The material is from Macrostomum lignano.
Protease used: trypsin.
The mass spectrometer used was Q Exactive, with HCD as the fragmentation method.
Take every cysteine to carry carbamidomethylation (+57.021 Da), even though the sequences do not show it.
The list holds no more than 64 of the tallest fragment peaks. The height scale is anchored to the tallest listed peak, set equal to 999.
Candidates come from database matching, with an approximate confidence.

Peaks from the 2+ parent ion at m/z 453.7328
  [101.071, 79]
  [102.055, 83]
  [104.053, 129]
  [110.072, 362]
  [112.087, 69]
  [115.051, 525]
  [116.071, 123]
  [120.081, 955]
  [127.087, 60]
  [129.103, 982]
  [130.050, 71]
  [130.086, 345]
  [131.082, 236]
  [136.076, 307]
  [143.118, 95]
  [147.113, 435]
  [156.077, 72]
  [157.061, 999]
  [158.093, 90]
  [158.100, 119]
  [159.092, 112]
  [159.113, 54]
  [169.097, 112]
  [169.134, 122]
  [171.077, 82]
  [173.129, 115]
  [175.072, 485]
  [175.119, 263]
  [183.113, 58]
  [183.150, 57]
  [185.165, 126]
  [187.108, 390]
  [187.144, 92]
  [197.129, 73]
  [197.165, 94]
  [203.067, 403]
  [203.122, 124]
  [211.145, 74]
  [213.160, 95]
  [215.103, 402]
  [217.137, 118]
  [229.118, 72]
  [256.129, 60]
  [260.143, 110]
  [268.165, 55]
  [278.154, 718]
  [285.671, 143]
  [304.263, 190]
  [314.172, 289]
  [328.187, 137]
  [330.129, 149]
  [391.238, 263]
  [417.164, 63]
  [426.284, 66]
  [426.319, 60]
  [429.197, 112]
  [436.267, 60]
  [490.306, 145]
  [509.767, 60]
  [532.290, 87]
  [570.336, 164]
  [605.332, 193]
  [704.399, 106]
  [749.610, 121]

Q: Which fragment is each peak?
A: Imm-M at 104.053, y1-H2O at 129.103, y1-NH3 at 130.086, y1 at 147.113, a2 at 175.072, b2 at 203.067, y2-H2O at 260.143, y2 at 278.154, int VDV at 314.172, int DVI at 328.187, int DVD at 330.129, y3 at 391.238, b4 at 417.164, int DVDV at 429.197, y4 at 490.306, y5 at 605.332, y6 at 704.399

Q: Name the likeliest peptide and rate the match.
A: SDVDVIMK
Reliability: 99%

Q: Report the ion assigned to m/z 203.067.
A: Ion: b2. m/z: 203.067. Corresponds to the first 2 residues (SD), charge 1+.